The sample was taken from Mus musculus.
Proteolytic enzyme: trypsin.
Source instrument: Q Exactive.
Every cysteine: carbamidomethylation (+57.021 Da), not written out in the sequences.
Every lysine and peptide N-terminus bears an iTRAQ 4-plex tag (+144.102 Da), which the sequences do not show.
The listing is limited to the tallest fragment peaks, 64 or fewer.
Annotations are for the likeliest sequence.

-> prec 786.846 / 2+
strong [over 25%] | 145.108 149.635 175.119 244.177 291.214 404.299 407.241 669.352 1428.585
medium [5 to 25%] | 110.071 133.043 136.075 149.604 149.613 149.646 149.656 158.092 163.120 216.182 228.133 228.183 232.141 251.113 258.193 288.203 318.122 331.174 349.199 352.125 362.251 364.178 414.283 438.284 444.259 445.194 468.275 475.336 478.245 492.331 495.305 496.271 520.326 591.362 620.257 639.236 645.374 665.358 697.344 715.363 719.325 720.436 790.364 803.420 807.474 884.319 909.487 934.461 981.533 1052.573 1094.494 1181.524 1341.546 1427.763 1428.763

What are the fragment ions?
C(cam) immonium 133.043
cleaved tag 145.108
y1-NH3 158.092
y1 175.119
b1 232.141
y2-NH3 318.122
a2 364.178
b4 639.236
y7 803.420
b7 884.319
y8 934.461
y9 1094.494
y10 1181.524
y11 1341.546

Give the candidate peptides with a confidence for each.
SCSCMGGIIQCR
Confidence: 99%
Other contenders: none found